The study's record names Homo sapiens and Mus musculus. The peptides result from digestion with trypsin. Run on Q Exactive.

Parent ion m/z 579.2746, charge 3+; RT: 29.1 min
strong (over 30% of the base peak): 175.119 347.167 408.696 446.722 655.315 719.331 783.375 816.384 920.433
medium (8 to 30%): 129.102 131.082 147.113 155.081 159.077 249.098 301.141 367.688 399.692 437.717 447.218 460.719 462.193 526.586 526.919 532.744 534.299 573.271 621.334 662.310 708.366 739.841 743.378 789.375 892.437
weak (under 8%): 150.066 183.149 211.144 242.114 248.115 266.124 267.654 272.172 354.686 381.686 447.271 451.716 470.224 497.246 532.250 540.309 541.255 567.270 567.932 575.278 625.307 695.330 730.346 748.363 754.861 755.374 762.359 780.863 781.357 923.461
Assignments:
131.082	a2
155.081	int PG
159.077	b2
175.119	y1
242.114	int PGS
266.124	int QH
347.167	y3
399.692	y8-18(2+)
408.696	y8(2+)
451.716	b9-18(2+)
460.719	b9(2+)
462.193	y4
470.224	int PGSID
497.246	int PARGD
526.586	y15(3+)
526.919	y15(3+)+i
532.250	y10-18(2+)
532.744	y10-17(2+)
541.255	y10(2+)
573.271	precursor-18(3+)
575.278	y5
625.307	int PARGDQ
655.315	b7
662.310	y6
695.330	b14(2+)
719.331	y7
755.374	a8
780.863	y15-17(2+)
781.357	b16(2+)
783.375	b8
789.375	y15(2+)
816.384	y8
892.437	a9
920.433	b9
Peptide matches: {"GTPARGDQHPGSIDGDR": "high, 99%"}
Modifications: none | Intensity explained: 72% | Backbone bonds with an ion: 10 of 16
Looks chimeric with: KPLTTSGFHHSEEGTSSSGSKR (4+, m/z 580.03): y4 447.271, y5 534.299, y6 621.334, y7 708.366